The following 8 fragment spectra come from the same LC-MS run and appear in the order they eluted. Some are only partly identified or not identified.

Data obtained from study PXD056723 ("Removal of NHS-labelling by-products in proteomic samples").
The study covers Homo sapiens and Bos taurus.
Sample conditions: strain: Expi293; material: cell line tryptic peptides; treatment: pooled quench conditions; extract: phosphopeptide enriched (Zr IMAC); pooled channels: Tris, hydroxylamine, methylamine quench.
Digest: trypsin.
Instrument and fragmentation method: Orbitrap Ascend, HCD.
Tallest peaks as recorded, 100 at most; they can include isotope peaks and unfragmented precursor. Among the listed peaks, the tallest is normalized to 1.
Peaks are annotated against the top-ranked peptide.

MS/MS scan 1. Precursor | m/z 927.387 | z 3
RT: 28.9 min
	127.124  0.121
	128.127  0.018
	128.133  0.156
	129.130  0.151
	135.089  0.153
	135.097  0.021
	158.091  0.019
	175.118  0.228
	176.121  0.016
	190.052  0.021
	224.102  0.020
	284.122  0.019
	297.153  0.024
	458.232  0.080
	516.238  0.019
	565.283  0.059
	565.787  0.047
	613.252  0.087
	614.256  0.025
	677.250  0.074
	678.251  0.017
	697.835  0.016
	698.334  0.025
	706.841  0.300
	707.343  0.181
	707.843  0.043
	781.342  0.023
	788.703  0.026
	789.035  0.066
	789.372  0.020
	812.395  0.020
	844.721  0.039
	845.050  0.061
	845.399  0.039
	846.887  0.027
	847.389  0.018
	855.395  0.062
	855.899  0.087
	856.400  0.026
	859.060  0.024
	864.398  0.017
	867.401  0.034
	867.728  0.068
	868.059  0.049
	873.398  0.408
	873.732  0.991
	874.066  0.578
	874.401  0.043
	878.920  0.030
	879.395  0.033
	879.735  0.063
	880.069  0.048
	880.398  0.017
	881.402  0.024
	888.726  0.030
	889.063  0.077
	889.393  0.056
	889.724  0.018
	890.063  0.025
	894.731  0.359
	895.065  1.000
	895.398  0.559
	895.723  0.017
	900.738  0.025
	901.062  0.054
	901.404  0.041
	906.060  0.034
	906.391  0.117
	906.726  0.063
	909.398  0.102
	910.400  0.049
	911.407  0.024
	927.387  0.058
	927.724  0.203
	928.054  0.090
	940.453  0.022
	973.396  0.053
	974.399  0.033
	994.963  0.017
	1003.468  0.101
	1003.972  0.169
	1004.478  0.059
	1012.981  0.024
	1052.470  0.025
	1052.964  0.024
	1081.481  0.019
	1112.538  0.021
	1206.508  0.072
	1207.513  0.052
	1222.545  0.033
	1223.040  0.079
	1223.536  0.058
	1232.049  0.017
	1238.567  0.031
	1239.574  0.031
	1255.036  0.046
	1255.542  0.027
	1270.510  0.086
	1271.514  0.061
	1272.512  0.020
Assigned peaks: 175.118 (y1), 458.232 (y4), 565.283 (y11 2+), 706.841 (y14 2+), 190.052 (b1), 677.250 (b5), 973.396 (b8), 158.091 (y1-NH3), 812.395 (y8-NH3), 940.453 (y9-NH3), 1112.538 (y11-NH3), 697.835 (y14-H2O 2+), 698.334 (y14-NH3 2+), 781.342 (y15-H2O 2+), 855.395 (y17-H3PO4 2+), 1003.468 (y20-H3PO4 2+), 613.252 (b5-CH4SO), 909.398 (b8-CH4SO), 1270.510 (b11-H3PO4), 894.731 (p-H3PO4 3+), 906.060 (p-CH4SO 3+), 927.387 (p 3+), 284.122 (int(DPA)), 297.153 (int(PAQ)), 127.124 (tag reporter), 128.127 (tag reporter), 128.133 (tag reporter), 129.130 (tag reporter), 176.121 (y1 13C), 565.787 (y11 2+ 13C), 614.256 (b5-CH4SO 13C), 678.251 (b5 13C), 707.343 (y14 2+ 13C), 707.843 (y14 2+ 13C2), 855.899 (y17-H3PO4 2+ 13C), 856.400 (y17-H3PO4 2+ 13C2), 895.065 (p-H3PO4 3+ 13C), 895.398 (p-H3PO4 3+ 13C2), 910.400 (b8-CH4SO 13C), 911.407 (b8-CH4SO 13C2), 974.399 (b8 13C), 1003.972 (y20-H3PO4 2+ 13C), 1004.478 (y20-H3PO4 2+ 13C2), 1271.514 (b11-H3PO4 13C), 1272.512 (b11-H3PO4 13C2)
Plausible peptides:
* [+42.0106]-M[+15.9949]ESRDPAQPMS[+79.9663]PGEATQSGARPADR [0.90]
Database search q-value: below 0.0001 | Observed mass: 2779.139 Da

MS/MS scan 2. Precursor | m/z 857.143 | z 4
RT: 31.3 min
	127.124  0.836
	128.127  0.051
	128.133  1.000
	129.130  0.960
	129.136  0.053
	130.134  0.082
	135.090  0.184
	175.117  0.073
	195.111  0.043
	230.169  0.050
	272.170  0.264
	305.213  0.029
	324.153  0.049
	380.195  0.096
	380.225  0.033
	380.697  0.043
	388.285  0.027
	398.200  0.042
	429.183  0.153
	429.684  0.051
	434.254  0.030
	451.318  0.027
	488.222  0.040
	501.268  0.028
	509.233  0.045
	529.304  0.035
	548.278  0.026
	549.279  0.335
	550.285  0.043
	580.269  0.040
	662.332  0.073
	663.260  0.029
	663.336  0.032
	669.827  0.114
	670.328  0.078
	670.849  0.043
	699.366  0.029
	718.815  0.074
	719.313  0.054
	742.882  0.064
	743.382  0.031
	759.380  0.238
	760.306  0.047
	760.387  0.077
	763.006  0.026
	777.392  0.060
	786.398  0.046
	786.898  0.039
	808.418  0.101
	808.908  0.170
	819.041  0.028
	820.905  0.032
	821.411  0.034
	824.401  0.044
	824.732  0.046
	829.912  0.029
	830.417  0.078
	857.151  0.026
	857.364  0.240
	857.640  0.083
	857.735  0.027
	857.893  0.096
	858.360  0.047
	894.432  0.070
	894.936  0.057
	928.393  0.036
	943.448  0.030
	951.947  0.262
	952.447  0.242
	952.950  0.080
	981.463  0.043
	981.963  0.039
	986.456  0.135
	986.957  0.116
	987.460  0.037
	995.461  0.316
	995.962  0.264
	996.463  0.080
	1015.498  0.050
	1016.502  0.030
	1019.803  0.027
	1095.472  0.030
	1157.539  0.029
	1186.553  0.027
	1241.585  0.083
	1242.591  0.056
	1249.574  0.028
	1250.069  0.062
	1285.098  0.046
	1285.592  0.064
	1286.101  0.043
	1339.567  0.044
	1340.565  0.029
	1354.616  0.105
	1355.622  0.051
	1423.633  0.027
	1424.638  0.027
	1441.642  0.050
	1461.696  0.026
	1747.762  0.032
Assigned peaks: 175.117 (y1), 272.170 (y2), 663.260 (y5), 760.306 (y6), 429.183 (y7 2+), 928.393 (y8), 1339.567 (y12), 718.815 (y13 2+), 434.254 (b1), 549.279 (b2), 501.268 (b6 2+), 670.849 (b9 2+), 699.366 (b10 2+), 742.882 (b11 2+), 786.398 (b12 2+), 829.912 (b13 2+), 894.432 (b14 2+), 951.947 (b15 2+), 995.461 (b16 2+), 1249.574 (b21 2+), 1285.098 (b22 2+), 662.332 (y6-H3PO4), 759.380 (y7-H3PO4), 380.195 (y7-H3PO4 2+), 830.417 (y8-H3PO4), 1015.498 (y10-H3PO4), 1095.472 (y10-H2O), 1241.585 (y12-H3PO4), 669.827 (y13-H3PO4 2+), 777.392 (b12-H2O 2+), 820.905 (b13-H2O 2+), 986.456 (b16-H2O 2+), 195.111 (int(PP)), 324.153 (int(PPE)), 509.233 (int(PPEGQ)), 580.269 (int(PPEGQA)), 305.213 (cleaved tag), 127.124 (tag reporter), 128.127 (tag reporter), 128.133 (tag reporter), 129.130 (tag reporter), 129.136 (tag reporter), 130.134 (tag reporter), 380.697 (y7-H3PO4 2+ 13C), 429.684 (y7 2+ 13C), 550.285 (b2 13C), 663.336 (y6-H3PO4 13C), 670.328 (y13-H3PO4 2+ 13C), 719.313 (y13 2+ 13C), 743.382 (b11 2+ 13C), 760.387 (y7-H3PO4 13C), 786.898 (b12 2+ 13C), 821.411 (b13-H2O 2+ 13C), 894.936 (b14 2+ 13C), 952.447 (b15 2+ 13C), 952.950 (b15 2+ 13C2), 986.957 (b16-H2O 2+ 13C), 987.460 (b16-H2O 2+ 13C2), 995.962 (b16 2+ 13C), 996.463 (b16 2+ 13C2), 1016.502 (y10-H3PO4 13C), 1242.591 (y12-H3PO4 13C), 1250.069 (b21 2+ 13C), 1285.592 (b22 2+ 13C), 1286.101 (b22 2+ 13C2), 1340.565 (y12 13C)
Plausible peptides:
* [+304.2071]-EDPQARPLEGSSSEDSPPEGQAPPSHS[+79.9663]PR [0.90]
* [+304.2071]-EDPQARPLEGSSSEDSPPEGQAPPS[+79.9663]HSPR [0.05]
Positional isomers that this scan does not fully resolve.
Observed mass: 3424.543 Da

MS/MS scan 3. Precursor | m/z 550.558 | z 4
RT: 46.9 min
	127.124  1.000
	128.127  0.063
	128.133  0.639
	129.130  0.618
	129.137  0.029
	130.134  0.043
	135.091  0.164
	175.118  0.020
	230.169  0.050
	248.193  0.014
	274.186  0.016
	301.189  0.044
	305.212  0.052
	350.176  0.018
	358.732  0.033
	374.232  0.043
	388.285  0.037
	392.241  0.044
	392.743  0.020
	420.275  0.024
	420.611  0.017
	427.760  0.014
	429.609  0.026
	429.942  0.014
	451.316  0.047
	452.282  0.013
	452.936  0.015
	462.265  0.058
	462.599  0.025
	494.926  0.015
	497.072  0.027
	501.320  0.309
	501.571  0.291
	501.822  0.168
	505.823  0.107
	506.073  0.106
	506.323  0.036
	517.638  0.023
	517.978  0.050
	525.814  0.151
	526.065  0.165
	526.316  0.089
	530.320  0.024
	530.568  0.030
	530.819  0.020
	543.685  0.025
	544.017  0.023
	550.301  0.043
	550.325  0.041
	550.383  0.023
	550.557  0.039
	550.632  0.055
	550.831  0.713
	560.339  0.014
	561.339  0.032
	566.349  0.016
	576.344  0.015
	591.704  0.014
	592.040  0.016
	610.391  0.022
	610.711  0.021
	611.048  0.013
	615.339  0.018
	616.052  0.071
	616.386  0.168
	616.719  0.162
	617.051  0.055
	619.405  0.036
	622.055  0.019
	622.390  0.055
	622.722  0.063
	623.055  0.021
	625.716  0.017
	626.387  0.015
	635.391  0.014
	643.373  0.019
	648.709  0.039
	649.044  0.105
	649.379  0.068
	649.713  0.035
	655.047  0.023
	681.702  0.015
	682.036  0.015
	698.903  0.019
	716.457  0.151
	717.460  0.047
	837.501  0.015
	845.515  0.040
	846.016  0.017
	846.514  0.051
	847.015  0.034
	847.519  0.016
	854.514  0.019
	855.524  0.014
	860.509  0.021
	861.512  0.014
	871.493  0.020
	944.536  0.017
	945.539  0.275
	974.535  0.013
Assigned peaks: 175.118 (y1), 854.514 (y8), 427.760 (y8 2+), 392.241 (b1), 635.391 (b3), 945.539 (b6), 550.557 (p 4+), 127.124 (tag reporter), 128.127 (tag reporter), 128.133 (tag reporter), 129.130 (tag reporter), 129.137 (tag reporter), 130.134 (tag reporter), 855.524 (y8 13C)
Plausible peptides:
* [+304.2071]-SSRPGREDVGAAGARRPR [0.90]
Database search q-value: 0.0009 | Observed mass: 2198.203 Da

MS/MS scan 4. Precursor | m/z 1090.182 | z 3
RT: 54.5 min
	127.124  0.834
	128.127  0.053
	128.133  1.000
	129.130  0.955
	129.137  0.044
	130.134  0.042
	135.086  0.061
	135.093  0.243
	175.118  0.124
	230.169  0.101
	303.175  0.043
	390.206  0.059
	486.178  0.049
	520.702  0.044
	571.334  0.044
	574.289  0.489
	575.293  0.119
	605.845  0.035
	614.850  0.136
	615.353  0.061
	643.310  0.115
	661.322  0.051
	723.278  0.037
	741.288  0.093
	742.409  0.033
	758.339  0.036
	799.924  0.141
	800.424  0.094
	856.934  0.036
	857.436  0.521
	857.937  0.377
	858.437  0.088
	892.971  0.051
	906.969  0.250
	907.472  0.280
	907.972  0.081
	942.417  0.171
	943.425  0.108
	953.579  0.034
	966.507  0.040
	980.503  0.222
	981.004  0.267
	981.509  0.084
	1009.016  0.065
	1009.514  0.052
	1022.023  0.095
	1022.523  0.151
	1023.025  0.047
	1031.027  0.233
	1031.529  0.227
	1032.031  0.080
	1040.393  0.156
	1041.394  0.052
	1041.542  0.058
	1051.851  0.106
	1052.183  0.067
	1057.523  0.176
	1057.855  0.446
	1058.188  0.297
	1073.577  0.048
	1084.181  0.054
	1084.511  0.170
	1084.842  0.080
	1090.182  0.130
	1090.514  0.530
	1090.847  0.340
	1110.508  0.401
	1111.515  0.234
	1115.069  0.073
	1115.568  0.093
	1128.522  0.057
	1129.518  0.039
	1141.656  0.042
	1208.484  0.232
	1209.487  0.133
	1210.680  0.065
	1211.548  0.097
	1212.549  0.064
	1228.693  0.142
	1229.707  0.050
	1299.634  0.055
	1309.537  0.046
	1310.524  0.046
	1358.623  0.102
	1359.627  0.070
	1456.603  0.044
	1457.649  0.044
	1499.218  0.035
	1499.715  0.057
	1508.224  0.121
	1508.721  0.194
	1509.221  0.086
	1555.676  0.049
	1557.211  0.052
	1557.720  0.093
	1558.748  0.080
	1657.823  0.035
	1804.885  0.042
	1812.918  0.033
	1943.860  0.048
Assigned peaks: 175.118 (y1), 303.175 (y2), 390.206 (y3), 574.289 (y5), 741.288 (y6), 1040.393 (y9), 520.702 (y9 2+), 1208.484 (y11), 1309.537 (y12), 1456.603 (y13), 1555.676 (y14), 953.579 (b3), 1141.656 (b5), 571.334 (b5 2+), 1228.693 (b6), 614.850 (b6 2+), 742.409 (b9 2+), 799.924 (b10 2+), 857.436 (b11 2+), 1812.918 (b12), 906.969 (b12 2+), 980.503 (b13 2+), 1031.027 (b14 2+), 1115.069 (b16 2+), 643.310 (y6-H3PO4), 723.278 (y6-H2O), 758.339 (y7-H3PO4), 942.417 (y9-H3PO4), 1110.508 (y11-H3PO4), 1211.548 (y12-H3PO4), 1358.623 (y13-H3PO4), 1210.680 (b6-H2O), 605.845 (b6-H2O 2+), 1022.023 (b14-H2O 2+), 1022.523 (b14-NH3 2+), 1057.523 (p-H3PO4 3+), 1084.181 (p-H2O 3+), 1084.511 (p-NH3 3+), 1090.182 (p 3+), 486.178 (int(PGTDD)), 127.124 (tag reporter), 128.127 (tag reporter), 128.133 (tag reporter), 129.130 (tag reporter), 129.137 (tag reporter), 130.134 (tag reporter), 575.293 (y5 13C), 615.353 (b6 2+ 13C), 800.424 (b10 2+ 13C), 857.937 (b11 2+ 13C), 858.437 (b11 2+ 13C2), 907.472 (b12 2+ 13C), 907.972 (b12 2+ 13C2), 943.425 (y9-H3PO4 13C), 981.004 (b13 2+ 13C), 981.509 (b13 2+ 13C2), 1023.025 (b14-NH3 2+ 13C), 1031.529 (b14 2+ 13C), 1032.031 (b14 2+ 13C2), 1041.394 (y9 13C), 1057.855 (p-H3PO4 3+ 13C), 1058.188 (p-H3PO4 3+ 13C2), 1084.842 (p-NH3 3+ 13C), 1111.515 (y11-H3PO4 13C), 1115.568 (b16 2+ 13C), 1209.487 (y11 13C), 1212.549 (y12-H3PO4 13C), 1359.627 (y13-H3PO4 13C)
Plausible peptides:
* [+304.2071]-SK[+304.2071]ETSSPGTDDVFTPAPSDS[+79.9663]PSSQR [0.98]
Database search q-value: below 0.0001 | Observed mass: 3267.524 Da

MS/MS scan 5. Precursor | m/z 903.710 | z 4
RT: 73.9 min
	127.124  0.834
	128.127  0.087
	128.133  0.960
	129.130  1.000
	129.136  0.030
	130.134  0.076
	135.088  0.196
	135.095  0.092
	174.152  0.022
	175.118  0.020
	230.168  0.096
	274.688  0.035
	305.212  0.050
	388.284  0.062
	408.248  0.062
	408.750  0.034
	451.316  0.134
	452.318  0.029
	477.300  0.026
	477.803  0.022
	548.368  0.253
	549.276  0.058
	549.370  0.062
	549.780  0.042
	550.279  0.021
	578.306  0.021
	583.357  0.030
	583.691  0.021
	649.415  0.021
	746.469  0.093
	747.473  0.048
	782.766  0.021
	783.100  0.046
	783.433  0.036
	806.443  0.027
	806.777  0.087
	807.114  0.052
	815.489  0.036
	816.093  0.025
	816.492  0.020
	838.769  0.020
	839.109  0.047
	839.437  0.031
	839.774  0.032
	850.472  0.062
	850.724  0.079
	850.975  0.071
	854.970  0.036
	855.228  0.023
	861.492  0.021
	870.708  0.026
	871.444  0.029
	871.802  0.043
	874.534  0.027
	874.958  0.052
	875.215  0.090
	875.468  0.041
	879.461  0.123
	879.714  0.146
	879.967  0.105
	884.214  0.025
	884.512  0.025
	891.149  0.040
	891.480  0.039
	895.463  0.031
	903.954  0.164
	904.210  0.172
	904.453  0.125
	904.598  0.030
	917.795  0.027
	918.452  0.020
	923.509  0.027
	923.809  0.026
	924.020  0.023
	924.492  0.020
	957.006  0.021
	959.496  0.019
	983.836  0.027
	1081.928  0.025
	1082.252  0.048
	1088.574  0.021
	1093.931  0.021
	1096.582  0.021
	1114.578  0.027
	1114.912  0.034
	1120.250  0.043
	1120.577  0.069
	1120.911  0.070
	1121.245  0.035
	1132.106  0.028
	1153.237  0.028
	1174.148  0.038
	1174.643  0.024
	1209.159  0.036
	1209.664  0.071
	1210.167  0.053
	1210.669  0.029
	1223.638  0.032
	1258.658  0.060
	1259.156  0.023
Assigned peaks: 451.316 (y1), 548.368 (y2), 274.688 (y2 2+), 649.415 (y3), 746.469 (y4), 549.276 (y7 2+), 923.509 (b8 2+), 839.109 (b15 3+), 871.444 (b16 3+), 815.489 (y5-H3PO4), 895.463 (y5-H2O), 408.248 (y5-H3PO4 2+), 477.300 (b3-H3PO4 2+), 874.534 (b8-H3PO4 2+), 1209.159 (b15-H3PO4 2+), 305.212 (cleaved tag), 127.124 (tag reporter), 128.127 (tag reporter), 128.133 (tag reporter), 129.130 (tag reporter), 129.136 (tag reporter), 130.134 (tag reporter), 408.750 (y5-H3PO4 2+ 13C), 452.318 (y1 13C), 477.803 (b3-H3PO4 2+ 13C), 549.370 (y2 13C), 549.780 (y7 2+ 13C), 550.279 (y7 2+ 13C2), 747.473 (y4 13C), 816.492 (y5-H3PO4 13C), 839.437 (b15 3+ 13C), 839.774 (b15 3+ 13C2), 1209.664 (b15-H3PO4 2+ 13C), 1210.167 (b15-H3PO4 2+ 13C2), 1210.669 (b15-H3PO4 2+ 13C3)
Plausible peptides:
* [+304.2071]-K[+304.2071]FS[+79.9663]GFSAK[+304.2071]PNNSGEAPSS[+79.9663]PTPK[+304.2071] [0.65]
* [+304.2071]-K[+304.2071]FSGFS[+79.9663]AK[+304.2071]PNNSGEAPSS[+79.9663]PTPK[+304.2071] [0.20]
Positional isomers that this scan does not fully resolve.
Observed mass: 3610.811 Da

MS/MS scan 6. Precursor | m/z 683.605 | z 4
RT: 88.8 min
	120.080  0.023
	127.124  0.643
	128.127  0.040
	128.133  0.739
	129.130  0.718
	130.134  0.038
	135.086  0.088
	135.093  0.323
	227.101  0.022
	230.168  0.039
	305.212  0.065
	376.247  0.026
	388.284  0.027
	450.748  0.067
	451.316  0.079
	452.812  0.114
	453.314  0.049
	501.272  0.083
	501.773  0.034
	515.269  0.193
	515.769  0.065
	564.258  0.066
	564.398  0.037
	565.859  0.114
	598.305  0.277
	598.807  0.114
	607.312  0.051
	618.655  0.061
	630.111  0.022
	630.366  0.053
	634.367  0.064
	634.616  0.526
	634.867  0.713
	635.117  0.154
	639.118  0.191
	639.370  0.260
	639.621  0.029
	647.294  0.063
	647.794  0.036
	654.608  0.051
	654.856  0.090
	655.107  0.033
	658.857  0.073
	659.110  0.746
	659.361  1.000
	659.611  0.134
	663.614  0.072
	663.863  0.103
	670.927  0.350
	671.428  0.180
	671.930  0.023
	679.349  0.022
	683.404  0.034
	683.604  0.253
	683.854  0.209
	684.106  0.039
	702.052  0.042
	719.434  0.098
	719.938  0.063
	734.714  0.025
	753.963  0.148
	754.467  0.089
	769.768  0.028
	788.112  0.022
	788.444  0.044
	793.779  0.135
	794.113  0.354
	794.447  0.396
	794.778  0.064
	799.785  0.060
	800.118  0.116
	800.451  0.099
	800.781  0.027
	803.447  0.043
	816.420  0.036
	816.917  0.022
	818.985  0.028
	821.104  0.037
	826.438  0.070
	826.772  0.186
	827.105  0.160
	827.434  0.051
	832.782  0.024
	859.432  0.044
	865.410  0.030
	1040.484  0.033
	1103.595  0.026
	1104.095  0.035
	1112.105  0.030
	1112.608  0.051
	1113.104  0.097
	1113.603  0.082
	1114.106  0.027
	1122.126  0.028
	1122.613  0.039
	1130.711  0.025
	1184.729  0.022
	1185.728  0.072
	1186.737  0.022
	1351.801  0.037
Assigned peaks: 451.316 (y1), 452.812 (y5 2+), 1130.711 (y7), 565.859 (y7 2+), 670.927 (y9 2+), 376.247 (b1), 564.258 (b8 2+), 753.963 (y11-H3PO4 2+), 450.748 (b7-H3PO4 2+), 515.269 (b8-H3PO4 2+), 647.294 (b10-H3PO4 2+), 865.410 (b14-H3PO4 2+), 659.110 (p-H3PO4 4+), 679.349 (p-NH3 4+), 683.604 (p 4+), 305.212 (cleaved tag), 127.124 (tag reporter), 128.127 (tag reporter), 128.133 (tag reporter), 129.130 (tag reporter), 130.134 (tag reporter), 453.314 (y5 2+ 13C), 515.769 (b8-H3PO4 2+ 13C), 647.794 (b10-H3PO4 2+ 13C), 659.361 (p-H3PO4 4+ 13C), 659.611 (p-H3PO4 4+ 13C2), 671.428 (y9 2+ 13C), 671.930 (y9 2+ 13C2), 683.854 (p 4+ 13C), 684.106 (p 4+ 13C2), 754.467 (y11-H3PO4 2+ 13C)
Plausible peptides:
* [+304.2071]-AAGGNS[+79.9663]REPS[+79.9663]PLPELALRK[+304.2071] [0.98]
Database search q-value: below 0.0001 | Observed mass: 2730.391 Da

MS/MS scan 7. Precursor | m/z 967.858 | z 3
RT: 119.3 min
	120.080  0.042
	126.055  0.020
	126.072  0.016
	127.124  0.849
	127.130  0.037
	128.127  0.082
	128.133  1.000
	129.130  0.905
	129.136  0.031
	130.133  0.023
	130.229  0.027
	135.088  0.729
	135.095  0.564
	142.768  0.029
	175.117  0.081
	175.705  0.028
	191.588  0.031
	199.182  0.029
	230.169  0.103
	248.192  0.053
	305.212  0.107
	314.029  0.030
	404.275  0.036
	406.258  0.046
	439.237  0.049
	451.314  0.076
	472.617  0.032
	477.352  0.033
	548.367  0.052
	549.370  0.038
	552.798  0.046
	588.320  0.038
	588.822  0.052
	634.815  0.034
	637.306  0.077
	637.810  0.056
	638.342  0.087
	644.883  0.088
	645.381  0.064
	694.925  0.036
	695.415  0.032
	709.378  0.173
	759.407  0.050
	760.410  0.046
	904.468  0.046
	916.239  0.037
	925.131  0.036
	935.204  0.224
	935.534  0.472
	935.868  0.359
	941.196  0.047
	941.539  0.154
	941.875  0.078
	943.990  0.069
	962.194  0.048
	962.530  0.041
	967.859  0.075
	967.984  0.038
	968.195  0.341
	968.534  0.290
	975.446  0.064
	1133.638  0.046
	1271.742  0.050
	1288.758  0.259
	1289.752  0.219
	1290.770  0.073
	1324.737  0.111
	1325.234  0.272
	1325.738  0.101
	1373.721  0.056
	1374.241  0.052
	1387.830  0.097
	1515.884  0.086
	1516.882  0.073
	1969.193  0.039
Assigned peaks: 175.117 (y1), 759.407 (y7), 1288.758 (y9), 644.883 (y9 2+), 1387.830 (y10), 1515.884 (y11), 406.258 (b1), 975.446 (b6), 1271.742 (y9-NH3), 638.342 (b3-H3PO4), 709.378 (b4-H3PO4), 935.204 (p-H3PO4 3+), 967.859 (p 3+), 120.080 (immonium F), 305.212 (cleaved tag), 127.124 (tag reporter), 127.130 (tag reporter), 128.127 (tag reporter), 128.133 (tag reporter), 129.130 (tag reporter), 129.136 (tag reporter), 130.133 (tag reporter), 645.381 (y9 2+ 13C), 760.410 (y7 13C), 935.534 (p-H3PO4 3+ 13C), 935.868 (p-H3PO4 3+ 13C2), 1289.752 (y9 13C), 1516.882 (y11 13C)
Plausible peptides:
* [+304.2071]-TYS[+79.9663]APAINAIQVPK[+304.2071]PFSGPVR [0.90]
Observed mass: 2900.552 Da

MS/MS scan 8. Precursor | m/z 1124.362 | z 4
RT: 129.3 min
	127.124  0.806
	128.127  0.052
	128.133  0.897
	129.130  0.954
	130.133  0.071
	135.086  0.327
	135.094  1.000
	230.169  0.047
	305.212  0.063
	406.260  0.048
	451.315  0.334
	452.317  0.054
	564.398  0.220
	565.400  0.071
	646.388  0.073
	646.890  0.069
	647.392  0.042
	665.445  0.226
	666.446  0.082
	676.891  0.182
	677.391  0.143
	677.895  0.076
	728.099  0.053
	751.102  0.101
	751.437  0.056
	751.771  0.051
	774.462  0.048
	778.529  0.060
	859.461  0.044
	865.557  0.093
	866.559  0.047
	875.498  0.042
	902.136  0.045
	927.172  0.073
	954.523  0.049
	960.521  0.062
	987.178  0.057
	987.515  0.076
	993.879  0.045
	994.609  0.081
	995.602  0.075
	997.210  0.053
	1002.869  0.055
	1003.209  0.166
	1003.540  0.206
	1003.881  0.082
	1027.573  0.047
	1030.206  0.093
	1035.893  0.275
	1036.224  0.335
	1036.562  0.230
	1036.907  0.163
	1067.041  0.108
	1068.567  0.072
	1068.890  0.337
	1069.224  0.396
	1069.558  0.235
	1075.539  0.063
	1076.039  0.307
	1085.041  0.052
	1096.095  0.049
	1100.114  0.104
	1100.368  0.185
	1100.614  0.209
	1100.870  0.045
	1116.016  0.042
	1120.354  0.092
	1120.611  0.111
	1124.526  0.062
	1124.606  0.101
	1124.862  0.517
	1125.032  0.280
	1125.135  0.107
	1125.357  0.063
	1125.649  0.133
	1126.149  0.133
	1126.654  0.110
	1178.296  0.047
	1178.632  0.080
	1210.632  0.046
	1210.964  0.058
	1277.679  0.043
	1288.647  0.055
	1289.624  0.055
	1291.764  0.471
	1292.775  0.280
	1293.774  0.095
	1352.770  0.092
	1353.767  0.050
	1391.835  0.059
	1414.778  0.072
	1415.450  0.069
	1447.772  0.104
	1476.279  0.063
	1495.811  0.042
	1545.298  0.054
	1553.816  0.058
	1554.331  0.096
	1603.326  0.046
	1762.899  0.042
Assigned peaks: 451.315 (y1), 564.398 (y2), 665.445 (y3), 778.529 (y4), 865.557 (y5), 994.609 (y6), 1291.764 (y9), 646.388 (y9 2+), 406.260 (b1), 774.462 (b5), 1352.770 (b10), 676.891 (b10 2+), 1068.567 (b24 3+), 1210.632 (b28 3+), 305.212 (cleaved tag), 127.124 (tag reporter), 128.127 (tag reporter), 128.133 (tag reporter), 129.130 (tag reporter), 130.133 (tag reporter), 452.317 (y1 13C), 565.400 (y2 13C), 646.890 (y9 2+ 13C), 647.392 (y9 2+ 13C2), 666.446 (y3 13C), 677.391 (b10 2+ 13C), 677.895 (b10 2+ 13C2), 866.559 (y5 13C), 1210.964 (b28 3+ 13C), 1292.775 (y9 13C), 1293.774 (y9 13C2), 1353.767 (b10 13C)
Plausible peptides:
* [+304.2071]-TASPLPLRPDAPVEK[+304.2071]S[+79.9663]PEETATQVPSLESLTLK[+304.2071] [0.75]
* [+304.2071]-TASPLPLRPDAPVEK[+304.2071]SPEET[+79.9663]ATQVPSLESLTLK[+304.2071] [0.05]
* [+304.2071]-TASPLPLRPDAPVEK[+304.2071]SPEETAT[+79.9663]QVPSLESLTLK[+304.2071] [0.05]
Positional isomers that this scan does not fully resolve.
Observed mass: 4493.419 Da